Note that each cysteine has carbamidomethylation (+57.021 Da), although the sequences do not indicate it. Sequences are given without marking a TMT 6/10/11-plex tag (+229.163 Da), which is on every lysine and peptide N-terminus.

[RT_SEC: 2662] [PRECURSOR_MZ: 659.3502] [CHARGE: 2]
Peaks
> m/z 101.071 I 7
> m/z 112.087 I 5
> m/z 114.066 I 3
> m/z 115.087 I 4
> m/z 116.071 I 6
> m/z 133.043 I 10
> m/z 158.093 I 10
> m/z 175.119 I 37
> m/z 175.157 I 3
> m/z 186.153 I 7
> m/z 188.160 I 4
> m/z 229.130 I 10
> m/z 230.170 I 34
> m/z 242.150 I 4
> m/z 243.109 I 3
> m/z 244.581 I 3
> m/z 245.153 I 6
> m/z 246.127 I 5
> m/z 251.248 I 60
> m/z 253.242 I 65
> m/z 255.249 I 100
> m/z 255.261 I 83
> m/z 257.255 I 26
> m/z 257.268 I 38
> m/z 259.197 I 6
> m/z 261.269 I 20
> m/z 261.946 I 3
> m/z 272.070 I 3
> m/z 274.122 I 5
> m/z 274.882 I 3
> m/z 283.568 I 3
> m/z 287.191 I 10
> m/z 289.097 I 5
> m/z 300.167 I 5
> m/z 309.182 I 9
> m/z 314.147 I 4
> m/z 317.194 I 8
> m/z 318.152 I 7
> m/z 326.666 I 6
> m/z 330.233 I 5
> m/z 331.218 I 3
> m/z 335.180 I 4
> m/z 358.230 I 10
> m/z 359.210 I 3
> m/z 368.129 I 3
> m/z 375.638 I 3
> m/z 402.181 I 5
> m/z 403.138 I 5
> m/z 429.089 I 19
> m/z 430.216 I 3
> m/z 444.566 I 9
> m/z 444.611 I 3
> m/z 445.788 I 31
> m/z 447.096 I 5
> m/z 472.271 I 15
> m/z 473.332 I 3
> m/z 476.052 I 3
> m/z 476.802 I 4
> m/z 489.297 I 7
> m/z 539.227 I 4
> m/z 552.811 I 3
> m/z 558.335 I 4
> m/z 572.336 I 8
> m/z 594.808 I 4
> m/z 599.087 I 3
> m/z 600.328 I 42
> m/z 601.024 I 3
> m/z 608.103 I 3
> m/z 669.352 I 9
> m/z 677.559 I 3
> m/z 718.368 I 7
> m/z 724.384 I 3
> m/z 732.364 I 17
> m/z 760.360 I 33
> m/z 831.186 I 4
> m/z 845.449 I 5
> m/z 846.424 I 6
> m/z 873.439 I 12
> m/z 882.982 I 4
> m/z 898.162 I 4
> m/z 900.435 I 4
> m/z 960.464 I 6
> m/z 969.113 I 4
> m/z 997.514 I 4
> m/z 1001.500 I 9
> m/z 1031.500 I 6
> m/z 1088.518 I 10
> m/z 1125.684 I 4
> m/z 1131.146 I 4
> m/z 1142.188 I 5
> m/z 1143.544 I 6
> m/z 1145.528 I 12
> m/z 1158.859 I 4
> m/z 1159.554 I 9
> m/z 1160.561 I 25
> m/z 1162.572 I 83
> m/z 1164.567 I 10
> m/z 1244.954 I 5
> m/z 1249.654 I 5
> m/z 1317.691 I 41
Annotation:
| m/z | ion |
|---|---|
| 101.071 | imm(Q) |
| 112.087 | imm(R-17) |
| 133.043 | imm(C(cam)) |
| 158.093 | y1-17 |
| 175.119 | y1 |
| 229.130 | y2-17 |
| 230.170 | whole tag |
| 259.197 | a1 |
| 287.191 | b1 |
| 300.167 | y3-17 |
| 314.147 | ANQ internal |
| 317.194 | y3 |
| 330.233 | a2 |
| 358.230 | b2 |
| 402.181 | QCI internal |
| 403.138 | NQC internal |
| 472.271 | b3 |
| 558.335 | y5 |
| 572.336 | a4 |
| 600.328 | b4 |
| 718.368 | y6 |
| 732.364 | a5 |
| 760.360 | b5 |
| 845.449 | a6 |
| 846.424 | y7 |
| 873.439 | b6 |
| 960.464 | y8 |
| 1001.500 | b7 |
| 1031.500 | y9 |
| 1317.691 | p |
Peptide matches:
1) GANQCIQAAR 0.99
PTMs: only the fixed ones
Chemical formula: C50[13C]4H93N18[15N]O17S
Theoretical neutral mass: 1316.6822 Da
Precursor mass error: +2.8 ppm
Intensity explained: 32%
Protein match: Ribokinase (RBKS, A0A3Q2CBX7)
Residues: 45-54
Organism: Cyprinodon variegatus
Neutral mass: 1316.686 Da
Residues the ladder does not order: none

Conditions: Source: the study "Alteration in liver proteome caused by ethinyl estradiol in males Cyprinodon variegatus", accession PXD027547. Sample: Cyprinodon variegatus. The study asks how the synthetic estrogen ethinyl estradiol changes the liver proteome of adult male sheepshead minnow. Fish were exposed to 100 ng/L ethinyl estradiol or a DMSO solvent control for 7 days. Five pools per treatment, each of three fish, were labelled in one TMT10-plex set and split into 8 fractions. Conditions of this sample: run type: fraction series; material: liver; sex: male; TMT mix: 5 ethinyl estradiol 100 ng/L pools and 5 solvent control (DMSO) pools; time: 7 days exposure. Proteolysis: trypsin. Run on LTQ Orbitrap Elite.